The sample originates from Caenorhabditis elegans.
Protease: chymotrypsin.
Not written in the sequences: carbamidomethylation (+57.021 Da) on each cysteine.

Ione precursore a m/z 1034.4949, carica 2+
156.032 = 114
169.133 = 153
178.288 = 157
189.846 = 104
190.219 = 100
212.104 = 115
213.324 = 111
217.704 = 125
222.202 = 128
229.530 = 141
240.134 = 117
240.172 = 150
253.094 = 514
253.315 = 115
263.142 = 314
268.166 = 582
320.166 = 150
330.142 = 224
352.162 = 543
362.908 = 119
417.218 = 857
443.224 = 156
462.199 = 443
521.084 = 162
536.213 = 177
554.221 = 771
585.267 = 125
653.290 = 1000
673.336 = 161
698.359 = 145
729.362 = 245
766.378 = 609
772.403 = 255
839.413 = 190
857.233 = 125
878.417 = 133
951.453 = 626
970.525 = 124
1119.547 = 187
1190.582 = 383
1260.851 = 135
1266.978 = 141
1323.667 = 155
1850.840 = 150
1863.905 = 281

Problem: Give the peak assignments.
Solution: 263.142 (y2+); 320.166 (y3+); 417.218 (y4+); 878.417 (y8+); 253.094 (b2+); 352.162 (b3+); 554.221 (b5+); 653.290 (b6+); 766.378 (b7+); 951.453 (b9+); 1119.547 (b11+); 1190.582 (b12+); 536.213 (b5-H2O+); 212.104 (internal-NP); 240.134 (internal-PAA); 268.166 (internal-PGL); 462.199 (internal-PSYN)

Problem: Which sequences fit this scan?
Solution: DHVSDVIGQPAAPSYNPGLM 99%

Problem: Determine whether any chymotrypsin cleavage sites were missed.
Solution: Uncut after Y15 and L19; total 2.

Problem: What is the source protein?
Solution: glucuronosyltransferase (ugt-19, Q9TYY5), residues 173 to 192.

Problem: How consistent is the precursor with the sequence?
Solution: Error in ppm: +1.0 (calculated m/z 1034.4938).